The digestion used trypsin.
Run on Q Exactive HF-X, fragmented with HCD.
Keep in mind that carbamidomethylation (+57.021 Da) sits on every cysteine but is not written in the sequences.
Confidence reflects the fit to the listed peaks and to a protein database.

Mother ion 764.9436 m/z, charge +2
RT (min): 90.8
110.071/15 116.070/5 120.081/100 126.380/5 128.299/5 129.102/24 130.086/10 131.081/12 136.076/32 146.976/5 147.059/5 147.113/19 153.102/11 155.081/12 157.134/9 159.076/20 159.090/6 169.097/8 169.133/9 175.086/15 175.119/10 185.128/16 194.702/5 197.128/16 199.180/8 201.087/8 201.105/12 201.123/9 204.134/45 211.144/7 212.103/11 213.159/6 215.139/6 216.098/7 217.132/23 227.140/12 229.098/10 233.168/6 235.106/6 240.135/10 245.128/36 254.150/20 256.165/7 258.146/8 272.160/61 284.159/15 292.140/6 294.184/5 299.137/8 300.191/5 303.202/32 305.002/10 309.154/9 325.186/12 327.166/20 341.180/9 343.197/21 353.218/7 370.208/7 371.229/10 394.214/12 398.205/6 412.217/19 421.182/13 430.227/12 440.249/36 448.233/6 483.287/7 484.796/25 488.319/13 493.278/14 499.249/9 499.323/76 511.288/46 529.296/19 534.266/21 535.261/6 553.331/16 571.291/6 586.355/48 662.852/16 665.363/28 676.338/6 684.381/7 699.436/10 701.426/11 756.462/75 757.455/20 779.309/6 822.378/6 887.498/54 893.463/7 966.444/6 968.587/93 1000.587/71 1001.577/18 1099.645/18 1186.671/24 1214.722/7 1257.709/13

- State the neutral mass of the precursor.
  1527.873 Da, where the mass equals 2 times (m/z − 1.00728).

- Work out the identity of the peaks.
  147.11: y1
204.13: y2
303.20: y3
499.32: y5
586.36: y6
699.44: y7
756.46: y8
887.50: y9
1000.59: y10
1099.65: y11
1186.67: y12
1257.71: y13
159.08: b2
272.16: b3
343.20: b4
430.23: b5
529.30: b6
129.10: y1-H2O
130.09: y1-NH3
254.15: b3-H2O
325.19: b4-H2O
412.22: b5-H2O
511.29: b6-H2O
131.08: a2
157.13: internal AL-CO
169.13: internal PV-CO
185.13: internal AL
197.13: internal PV
201.12: internal LS
213.16: internal VI
240.14: internal ASV-H2O
256.17: internal ALA
258.15: internal ASV
284.16: internal SPV
300.19: internal SVI
353.22: internal PVVG
371.23: internal LASV

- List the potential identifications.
  SALASVIMGLSPVVGK (99%)

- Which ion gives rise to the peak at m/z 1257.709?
  mz=1257.709; ion=y13; description=the last 13 residues (ASVIMGLSPVVGK), charge 1+

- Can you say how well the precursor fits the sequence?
  Error in ppm: +2.1 (calculated m/z 764.9420).

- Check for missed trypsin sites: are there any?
  No.